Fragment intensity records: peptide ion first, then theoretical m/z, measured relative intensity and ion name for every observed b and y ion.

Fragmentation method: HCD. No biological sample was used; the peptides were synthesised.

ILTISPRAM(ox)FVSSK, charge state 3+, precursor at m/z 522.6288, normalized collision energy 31
147.113/7 "y1";
227.175/22 "b2";
234.145/8 "y2";
321.177/11 "y3";
328.223/4 "b3";
420.245/2 "y4";
519.774/7 "y9^2+";
563.290/25 "y10^2+";
619.832/19 "y11^2+";
670.356/100 "y12^2+";
726.898/21 "y13^2+";
1038.540/1 "y9";
1125.572/2 "y10"

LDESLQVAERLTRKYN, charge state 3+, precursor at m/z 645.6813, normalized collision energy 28
133.061/11 "y1";
229.118/39 "b2";
358.161/8 "b3";
445.193/2 "b4";
575.820/8 "y9^2+";
625.354/16 "y10^2+";
681.368/3 "y5";
689.383/36 "y11^2+";
745.926/28 "y12^2+";
789.442/58 "y13^2+";
853.963/100 "y14^2+";
911.476/88 "y15^2+"

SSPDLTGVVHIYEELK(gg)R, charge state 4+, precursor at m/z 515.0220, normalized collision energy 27
175.071/27 "b2";
175.119/4 "y1";
209.132/2 "y2^2+";
265.674/3 "y3^2+";
401.216/2 "y8^3+";
417.257/14 "y2";
467.261/11 "y10^3+";
519.951/2 "y12^3+";
530.341/8 "y3";
532.790/3 "y7^2+";
557.646/2 "y13^3+";
601.320/10 "y8^2+";
628.339/100 "y15^3+";
650.854/9 "y9^2+";
659.383/7 "y4";
700.388/5 "y10^2+";
728.899/22 "y11^2+";
779.423/30 "y12^2+";
788.426/6 "y5";
835.965/20 "y13^2+";
893.478/16 "y14^2+";
951.489/14 "y6";
1064.573/4 "y7"

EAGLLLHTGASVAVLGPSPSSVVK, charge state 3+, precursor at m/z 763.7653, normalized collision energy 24
147.113/3 "y1";
201.087/1 "b2";
246.181/1 "y2";
371.193/2 "b4";
400.729/22 "y8^2+";
429.240/5 "y9^2+";
484.277/2 "b5";
485.782/7 "y10^2+";
525.783/4 "b11^2+";
535.316/2 "y11^2+";
575.317/14 "b12^2+";
610.835/77 "b13^2+";
616.366/9 "y6";
660.370/42 "b14^2+";
703.398/2 "y7";
716.912/8 "b15^2+";
745.422/8 "b16^2+";
800.451/84 "y8";
857.473/100 "y9";
963.526/2 "b10";
970.557/23 "y10";
1050.558/3 "b11";
1069.625/4 "y11";
1140.662/2 "y12";
1149.626/3 "b12";
1220.663/16 "b13";
1319.732/11 "b14";
1432.816/2 "b15";
1489.837/4 "b16"

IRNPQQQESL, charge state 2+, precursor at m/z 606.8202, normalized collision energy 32
132.102/32 "y1";
219.134/63 "y2";
270.192/31 "b2";
305.177/16 "b5^2+";
348.177/4 "y3";
369.206/33 "b6^2+";
384.235/42 "b3";
433.236/20 "b7^2+";
476.235/5 "y4";
481.288/5 "b4";
497.757/16 "b8^2+";
541.273/3 "b9^2+";
604.294/3 "y5";
609.347/100 "b5";
737.405/97 "b6";
829.405/6 "y7";
865.464/55 "b7";
943.448/2 "y8";
994.506/66 "b8";
1081.538/13 "b9";
1099.549/9 "y9"

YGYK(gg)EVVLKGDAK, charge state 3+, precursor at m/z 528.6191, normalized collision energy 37
147.113/42 "y1";
218.150/100 "y2";
221.092/24 "b2";
259.650/2 "y5^2+";
316.192/5 "y6^2+";
333.177/8 "y3";
365.727/3 "y7^2+";
384.155/5 "b3";
390.198/74 "y4";
479.782/3 "y9^2+";
518.293/70 "y5";
600.851/18 "y10^2+";
626.293/9 "b4";
631.377/73 "y6";
682.383/10 "y11^2+";
710.893/8 "y12^2+";
730.446/43 "y7";
755.336/23 "b5";
829.514/27 "y8";
854.404/20 "b6";
953.473/8 "b7";
958.557/29 "y9";
1066.557/3 "b8";
1200.695/2 "y10"

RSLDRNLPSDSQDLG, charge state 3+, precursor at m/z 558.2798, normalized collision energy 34
189.123/5 "y2";
371.701/3 "b6^2+";
428.243/12 "b7^2+";
472.251/7 "b4";
520.286/7 "b9^2+";
577.799/49 "b10^2+";
621.315/13 "b11^2+";
685.345/12 "b12^2+";
742.858/100 "b13^2+"

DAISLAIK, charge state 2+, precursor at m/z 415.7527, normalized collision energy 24
147.113/6 "y1";
187.071/37 "b2";
260.197/8 "y2";
300.155/6 "b3";
322.721/11 "y6^2+";
331.234/9 "y3";
387.187/2 "b4";
444.318/10 "y4";
531.350/100 "y5";
644.434/79 "y6";
715.471/2 "y7"